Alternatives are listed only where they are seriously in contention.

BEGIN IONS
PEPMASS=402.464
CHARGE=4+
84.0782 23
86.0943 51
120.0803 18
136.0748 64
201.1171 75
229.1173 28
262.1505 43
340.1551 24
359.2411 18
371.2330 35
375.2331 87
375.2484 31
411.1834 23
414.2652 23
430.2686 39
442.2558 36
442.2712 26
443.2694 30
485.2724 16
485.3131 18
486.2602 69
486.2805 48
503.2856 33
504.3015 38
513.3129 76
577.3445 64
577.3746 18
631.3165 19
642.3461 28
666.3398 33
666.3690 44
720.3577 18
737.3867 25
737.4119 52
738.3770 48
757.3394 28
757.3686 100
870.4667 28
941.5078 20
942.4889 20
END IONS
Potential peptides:
  KLEAAEDIAYQLSR 99%
Theoretical neutral mass: 1605.8362 Da; Bond coverage: 10 of 13; Protein match: Prohibitin 1 (PHB1, P35232); Position in protein: 240-253; Protein's organism: Homo sapiens; Neutral mass: 1605.827 Da; Stretches of unproven order: K1-E3, S13-R14
Assigned peaks: imm L/I = 86.0943, imm Y = 136.0748, internal-DI = 229.1173, y2 = 262.1505, b3 = 371.2330, y3 = 375.2331, b4 = 442.2712, a5 = 485.3131, y4-NH3 = 486.2602, y4 = 503.2856, b5 = 513.3129, b6 = 642.3461, y5 = 666.3690, y6-NH3 = 720.3577, y6 = 737.3867, b7 = 757.3686, b8 = 870.4667, b9 = 941.5078

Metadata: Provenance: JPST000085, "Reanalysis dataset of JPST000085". The biological source of the sample is Homo sapiens. Sample conditions: strain: 585A1 induced pluripotent stem cell line; material: cells. For digestion, trypsin was used. Measurements were performed with TripleTOF 5600 as the instrument.